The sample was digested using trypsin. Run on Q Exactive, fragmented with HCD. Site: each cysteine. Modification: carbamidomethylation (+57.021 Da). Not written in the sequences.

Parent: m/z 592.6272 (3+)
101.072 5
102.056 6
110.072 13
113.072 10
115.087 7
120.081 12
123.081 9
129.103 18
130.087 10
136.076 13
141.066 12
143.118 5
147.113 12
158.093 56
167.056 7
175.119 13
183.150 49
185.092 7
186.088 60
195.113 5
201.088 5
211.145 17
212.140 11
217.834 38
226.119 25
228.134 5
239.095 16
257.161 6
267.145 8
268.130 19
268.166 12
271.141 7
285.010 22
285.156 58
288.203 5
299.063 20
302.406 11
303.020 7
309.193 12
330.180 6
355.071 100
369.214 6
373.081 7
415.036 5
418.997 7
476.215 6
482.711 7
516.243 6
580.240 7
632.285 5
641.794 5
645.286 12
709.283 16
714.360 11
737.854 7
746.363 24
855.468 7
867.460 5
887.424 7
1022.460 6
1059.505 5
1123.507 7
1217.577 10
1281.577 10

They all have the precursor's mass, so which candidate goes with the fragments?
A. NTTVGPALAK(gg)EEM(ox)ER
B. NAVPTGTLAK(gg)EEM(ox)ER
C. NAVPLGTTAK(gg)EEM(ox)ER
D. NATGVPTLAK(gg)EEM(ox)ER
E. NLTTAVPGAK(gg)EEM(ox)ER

NAVPLGTTAK(gg)EEM(ox)ER, listed as C. Matching the b and y ions to the spectrum gives 5 for A, 8 for B, 10 for C, 6 for D and 6 for E.

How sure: near certain
Marked peaks:
175.119 → y1+
580.240 → y4+
709.283 → y5+
476.215 → y6++
1022.460 → y7+
1123.507 → y8+
1281.577 → y10+
746.363 → y12++
186.088 → b2+
285.156 → b3+
516.243 → y4-CH4SO+
645.286 → y5-CH4SO+
887.424 → y6-CH4SO+
1059.505 → y8-CH4SO+
1217.577 → y10-CH4SO+
632.285 → y10-H2O++
714.360 → y12-CH4SO++
737.854 → y12-NH3++
267.145 → b3-H2O+
268.130 → b3-NH3+
158.093 → a2+
257.161 → a3+
268.166 → internal AVP
369.214 → internal PLGT
102.056 → imm E